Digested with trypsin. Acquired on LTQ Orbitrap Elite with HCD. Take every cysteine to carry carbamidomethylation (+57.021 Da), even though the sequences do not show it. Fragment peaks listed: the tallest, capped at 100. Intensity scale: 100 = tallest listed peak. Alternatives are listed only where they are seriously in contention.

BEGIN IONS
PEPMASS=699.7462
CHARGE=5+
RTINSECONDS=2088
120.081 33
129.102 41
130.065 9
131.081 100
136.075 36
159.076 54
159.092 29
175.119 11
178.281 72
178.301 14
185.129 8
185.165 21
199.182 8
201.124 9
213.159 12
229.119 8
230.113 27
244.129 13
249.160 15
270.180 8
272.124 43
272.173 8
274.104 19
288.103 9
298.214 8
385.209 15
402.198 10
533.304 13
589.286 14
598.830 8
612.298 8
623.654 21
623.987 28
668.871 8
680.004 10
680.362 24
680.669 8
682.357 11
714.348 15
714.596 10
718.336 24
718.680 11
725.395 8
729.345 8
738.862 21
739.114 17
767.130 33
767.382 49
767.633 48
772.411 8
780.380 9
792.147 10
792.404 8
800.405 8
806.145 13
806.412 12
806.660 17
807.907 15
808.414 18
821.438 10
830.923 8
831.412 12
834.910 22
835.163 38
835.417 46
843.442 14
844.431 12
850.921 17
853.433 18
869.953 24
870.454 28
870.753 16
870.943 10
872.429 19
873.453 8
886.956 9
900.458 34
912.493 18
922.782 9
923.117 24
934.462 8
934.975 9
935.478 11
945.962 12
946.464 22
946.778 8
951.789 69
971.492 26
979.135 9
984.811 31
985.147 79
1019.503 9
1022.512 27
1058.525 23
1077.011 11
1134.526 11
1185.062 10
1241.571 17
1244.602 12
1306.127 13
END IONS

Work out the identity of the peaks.
131.08 a2; 985.15 y24(3+) iso1; 951.79 y23(3+); 159.08 b2; 272.12 internal-DGV; 136.08 immonium Y; 120.08 immonium F; 984.81 y24(3+); 1022.51 y25(3+); 923.12 y22(3+) iso1; 718.34 y5; 946.46 y14(2+) iso1; 274.10 b3; 872.43 y13(2+); 808.41 y12(2+) iso1; 1241.57 y19(2+); 870.75 y20(3+); 385.21 internal-DGVI; 807.91 y12(2+); 589.29 y4; 244.13 internal-VSG; 831.41 y6; 945.96 y14(2+); 1134.53 y17(2+); 1077.01 y16(2+); 175.12 y1; 680.00 y15(3+); 922.78 y22(3+); 1019.50 y15(2+); 270.18 internal-GVI

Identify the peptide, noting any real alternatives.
{"SADGVIVSGVKDVDDFFEHERTFLLEYHNR": "99%"}

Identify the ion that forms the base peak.
The m/z 131.081 peak is a2, meaning the first 2 residues (SA), charge 1+, minus CO.

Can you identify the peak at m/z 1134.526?
The ion observed at m/z 1134.526 is y17(2+). It represents the last 17 residues (DDFFEHERTFLLEYHNR), charge 2+.

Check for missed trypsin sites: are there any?
Cleavage was missed after K11 and R21, for a total of 2.

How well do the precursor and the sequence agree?
The m/z calculates to 699.7453, so the error is +1.2 ppm.